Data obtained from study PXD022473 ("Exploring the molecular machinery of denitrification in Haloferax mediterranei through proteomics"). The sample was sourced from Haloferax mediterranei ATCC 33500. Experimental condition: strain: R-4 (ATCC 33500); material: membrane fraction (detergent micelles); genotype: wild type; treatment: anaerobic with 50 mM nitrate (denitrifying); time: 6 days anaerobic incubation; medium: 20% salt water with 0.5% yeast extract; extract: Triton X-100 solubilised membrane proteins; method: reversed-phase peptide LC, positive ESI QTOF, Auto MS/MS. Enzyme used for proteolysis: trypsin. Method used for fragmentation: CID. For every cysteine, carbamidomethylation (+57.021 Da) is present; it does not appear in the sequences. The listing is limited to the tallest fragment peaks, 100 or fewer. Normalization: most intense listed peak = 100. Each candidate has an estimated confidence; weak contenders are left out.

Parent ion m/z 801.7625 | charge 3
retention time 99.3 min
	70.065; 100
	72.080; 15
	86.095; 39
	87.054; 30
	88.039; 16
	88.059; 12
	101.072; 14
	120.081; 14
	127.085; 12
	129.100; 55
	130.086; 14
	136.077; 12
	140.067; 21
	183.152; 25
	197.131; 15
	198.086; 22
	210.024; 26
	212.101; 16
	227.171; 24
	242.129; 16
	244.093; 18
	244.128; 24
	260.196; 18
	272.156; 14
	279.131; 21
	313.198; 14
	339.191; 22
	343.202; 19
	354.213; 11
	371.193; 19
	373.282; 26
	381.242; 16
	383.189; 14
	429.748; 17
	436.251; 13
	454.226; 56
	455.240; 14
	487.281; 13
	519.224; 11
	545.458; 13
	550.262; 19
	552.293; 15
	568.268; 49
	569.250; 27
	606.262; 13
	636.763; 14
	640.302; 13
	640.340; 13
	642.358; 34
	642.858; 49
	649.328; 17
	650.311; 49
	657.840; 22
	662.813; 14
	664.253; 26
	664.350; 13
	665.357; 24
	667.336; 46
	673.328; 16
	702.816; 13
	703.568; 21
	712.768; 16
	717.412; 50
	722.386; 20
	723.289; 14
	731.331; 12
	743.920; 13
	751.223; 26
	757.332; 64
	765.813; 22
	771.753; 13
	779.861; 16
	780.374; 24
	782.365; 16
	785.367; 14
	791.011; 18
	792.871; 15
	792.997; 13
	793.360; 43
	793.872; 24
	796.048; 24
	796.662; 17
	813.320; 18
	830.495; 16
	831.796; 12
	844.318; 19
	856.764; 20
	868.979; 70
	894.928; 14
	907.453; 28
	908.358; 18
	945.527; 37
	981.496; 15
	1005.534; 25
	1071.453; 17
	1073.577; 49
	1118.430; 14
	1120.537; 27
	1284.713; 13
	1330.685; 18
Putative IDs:
#1 GPNIGEVPLQDPLGADISGEALLK (very likely)
PTMs: none | Formula: C106H175N27O36 | Share of listed intensity explained: 43% | Cleavages seen: 10 of 23 | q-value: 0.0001 | From protein: Aconitate hydratase (citB, I3R681) | Organism: Haloferax mediterranei | Precursor neutral mass: 2402.266 Da
Interpreted peaks:
- y2 +LK, 260.20
- y3 +L, 373.28
- y7, 717.41
- y8 +I, 830.50
- y9 +D, 945.53
- y11 +GA, 1073.58
- y13 2+ +PL, 642.36
- y17 2+, 868.98
- b6, 568.27
- b7 +V, 667.34
- b10 +PLQ, 1005.53
- b13 +DPL, 1330.69
- y1-H2O, 129.10
- y1-NH3, 130.09
- b6-H2O, 550.26
- b7-H2O, 649.33
- b7-NH3, 650.31
- a2, 127.09
- internal GAD, 244.09
- internal GEAL, 371.19
- internal GEVP, 383.19
- internal PLQD, 454.23
- imm P, 70.07
- imm V, 72.08
- imm L/I, 86.10
- imm N, 87.05
- imm D, 88.04
- imm Q, 101.07
- y13 2+ isotope, 642.86